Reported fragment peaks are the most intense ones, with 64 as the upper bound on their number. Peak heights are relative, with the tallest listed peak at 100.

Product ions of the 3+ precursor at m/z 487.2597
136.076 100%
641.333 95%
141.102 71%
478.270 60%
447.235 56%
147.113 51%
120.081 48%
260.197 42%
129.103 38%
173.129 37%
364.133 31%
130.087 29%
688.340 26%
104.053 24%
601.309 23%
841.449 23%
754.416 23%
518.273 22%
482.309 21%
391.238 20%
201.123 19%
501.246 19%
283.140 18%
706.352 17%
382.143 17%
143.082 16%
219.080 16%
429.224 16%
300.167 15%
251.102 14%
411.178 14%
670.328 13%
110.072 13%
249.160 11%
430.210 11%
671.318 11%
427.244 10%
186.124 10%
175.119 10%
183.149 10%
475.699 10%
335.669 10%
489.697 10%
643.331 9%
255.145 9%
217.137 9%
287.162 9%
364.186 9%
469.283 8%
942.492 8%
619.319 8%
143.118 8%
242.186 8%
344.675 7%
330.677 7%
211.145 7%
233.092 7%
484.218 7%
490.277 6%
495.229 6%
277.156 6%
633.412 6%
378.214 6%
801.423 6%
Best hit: [+57.0215]-KNFATSLYSMIK, 85%
PTMs: carbamidomethylation on the N-terminus; Elemental formula: C66H106N16O19S; Precursor mass error: +2.2 ppm; Matched intensity: 77%; Bond coverage: 11 of 11; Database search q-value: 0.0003; Order taken from the database: none
Assignments:
136.076: imm. Y
641.333: y5
478.270: y4
447.235: b3
147.113: y1
120.081: imm. F
260.197: y2
129.103: y1-H2O
173.129: internal SL-CO
364.133: internal YSM-H2O
130.087: y1-NH3
688.340: b6-H2O
104.053: imm. M
601.309: b5-H2O
841.449: y7
754.416: y6
518.273: b4
391.238: y3
201.123: internal SL
501.246: b4-NH3
283.140: b2-NH3
706.352: b6
382.143: internal YSM
219.080: internal SM
429.224: b3-H2O
300.167: b2
251.102: internal YS
249.160: internal LY-CO
430.210: b3-NH3
186.124: b1
364.186: internal SLY
942.492: y8
619.319: b5
242.186: y2-H2O
344.675: b6-H2O++
233.092: internal YS-H2O
490.277: a4
495.229: internal LYSM
277.156: internal LY
801.423: b7-H2O

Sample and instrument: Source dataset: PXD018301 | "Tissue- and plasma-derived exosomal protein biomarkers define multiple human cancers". The study covers Homo sapiens and Mus musculus. Recorded for this sample: strain: 4T1 (breast cancer cell line); material: exosomes from cell culture supernatant; extract: sequential ultracentrifugation, tryptic digest. Proteolysis was carried out with trypsin. The fragments were produced by HCD.